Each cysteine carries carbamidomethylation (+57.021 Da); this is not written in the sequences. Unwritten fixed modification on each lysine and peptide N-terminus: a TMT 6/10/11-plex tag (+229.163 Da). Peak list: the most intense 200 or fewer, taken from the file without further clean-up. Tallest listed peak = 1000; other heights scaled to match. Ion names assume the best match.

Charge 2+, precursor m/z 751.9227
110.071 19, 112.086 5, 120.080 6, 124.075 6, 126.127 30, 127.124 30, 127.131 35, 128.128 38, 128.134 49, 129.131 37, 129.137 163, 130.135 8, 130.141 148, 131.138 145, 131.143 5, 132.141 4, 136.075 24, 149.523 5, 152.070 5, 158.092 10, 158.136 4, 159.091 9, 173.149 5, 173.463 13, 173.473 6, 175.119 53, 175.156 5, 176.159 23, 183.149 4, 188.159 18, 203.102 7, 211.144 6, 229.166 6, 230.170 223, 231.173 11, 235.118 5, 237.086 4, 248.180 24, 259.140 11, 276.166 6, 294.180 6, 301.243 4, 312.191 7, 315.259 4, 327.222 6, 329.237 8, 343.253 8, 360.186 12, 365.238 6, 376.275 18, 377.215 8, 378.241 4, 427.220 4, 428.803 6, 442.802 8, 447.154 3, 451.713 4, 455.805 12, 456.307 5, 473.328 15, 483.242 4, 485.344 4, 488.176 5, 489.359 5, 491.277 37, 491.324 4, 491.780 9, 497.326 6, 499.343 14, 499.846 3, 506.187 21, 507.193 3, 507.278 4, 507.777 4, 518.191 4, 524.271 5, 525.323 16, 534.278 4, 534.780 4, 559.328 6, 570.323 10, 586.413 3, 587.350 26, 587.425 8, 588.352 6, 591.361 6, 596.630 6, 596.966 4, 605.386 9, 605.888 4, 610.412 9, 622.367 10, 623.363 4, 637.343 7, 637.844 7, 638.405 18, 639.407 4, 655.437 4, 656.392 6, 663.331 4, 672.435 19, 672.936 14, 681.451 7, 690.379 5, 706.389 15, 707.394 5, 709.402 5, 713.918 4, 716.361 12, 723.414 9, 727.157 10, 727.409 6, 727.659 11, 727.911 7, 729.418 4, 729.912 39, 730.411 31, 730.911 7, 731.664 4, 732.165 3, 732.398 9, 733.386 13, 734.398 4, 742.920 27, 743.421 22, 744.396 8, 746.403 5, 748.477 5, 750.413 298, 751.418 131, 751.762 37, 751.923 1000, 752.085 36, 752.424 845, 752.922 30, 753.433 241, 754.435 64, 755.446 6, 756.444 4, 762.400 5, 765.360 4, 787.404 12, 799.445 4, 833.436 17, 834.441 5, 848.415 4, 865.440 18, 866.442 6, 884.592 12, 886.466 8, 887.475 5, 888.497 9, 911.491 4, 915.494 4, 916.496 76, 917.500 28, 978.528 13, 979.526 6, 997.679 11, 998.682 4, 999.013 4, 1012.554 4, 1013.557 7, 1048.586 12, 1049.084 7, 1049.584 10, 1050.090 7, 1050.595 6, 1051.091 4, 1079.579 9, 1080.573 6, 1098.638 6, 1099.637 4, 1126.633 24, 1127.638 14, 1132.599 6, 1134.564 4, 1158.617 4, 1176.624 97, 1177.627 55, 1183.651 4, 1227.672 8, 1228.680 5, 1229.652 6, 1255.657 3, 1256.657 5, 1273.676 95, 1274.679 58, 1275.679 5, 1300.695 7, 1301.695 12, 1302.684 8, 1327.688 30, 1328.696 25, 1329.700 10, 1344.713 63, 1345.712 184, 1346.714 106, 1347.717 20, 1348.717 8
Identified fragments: 175.12 y1, 276.17 y2, 377.22 y3, 587.35 y5, 294.18 y5++, 865.44 y7, 978.53 y8, 1079.58 y9, 1176.62 y10, 327.22 b1, 525.32 b3, 638.41 b4, 916.50 b6, 1013.56 b7, 1126.63 b8, 1227.67 b9, 158.09 y1-NH3, 259.14 y2-NH3, 360.19 y3-NH3, 570.32 y5-NH3, 732.40 y6-H2O, 733.39 y6-NH3, 848.42 y7-NH3, 1158.62 y10-H2O, 497.33 a3, 610.41 a4, 888.50 a6, 1098.64 a8, 742.92 precursor-H2O++, 751.92 precursor++, 312.19 internal-PTI, 427.22 internal-PTID, 112.09 R-NH3 immonium, 136.08 Y immonium, 230.17 tag ion, 126.13 tag reporter, 127.12 tag reporter, 127.13 tag reporter, 128.13 tag reporter, 128.13 tag reporter, 129.13 tag reporter, 129.14 tag reporter, 130.14 tag reporter, 130.14 tag reporter, 131.14 tag reporter, 131.14 tag reporter, 132.14 tag reporter isotope, 231.17 tag ion isotope, 588.35 y5 isotope, 639.41 b4 isotope, 743.42 precursor-H2O++ isotope, 752.42 precursor++ isotope, 752.92 precursor++ 2nd isotope, 866.44 y7 isotope, 917.50 b6 isotope, 979.53 y8 isotope, 1099.64 a8 isotope, 1127.64 b8 isotope, 1177.63 y10 isotope, 1228.68 b9 isotope
Potential peptides:
1. PPTIDYPLTTR | 0.99
Error: -2.3 ppm
Intensity explained: 60%
From protein: Uncharacterized protein (CTHT_0013550, G0S1G8)
Taxon: Chaetomium thermophilum
Measured neutral mass: 1501.831 Da
Cleavage: one end was not made by the enzyme

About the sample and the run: The material is from Thermochaetoides thermophila. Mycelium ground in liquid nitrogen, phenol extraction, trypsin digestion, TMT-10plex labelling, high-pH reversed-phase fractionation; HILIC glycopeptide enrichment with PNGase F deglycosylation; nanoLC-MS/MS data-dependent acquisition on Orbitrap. Experimental condition: strain: CGMCC 3.17990; material: mycelium; medium: CCM medium; time: 3 days growth; temperature: 30, 50 and 55 °C mixed in one TMT set; fraction: 12. Digested with trypsin. The fragmentation method was HCD, and the measurements were made on Q Exactive Plus.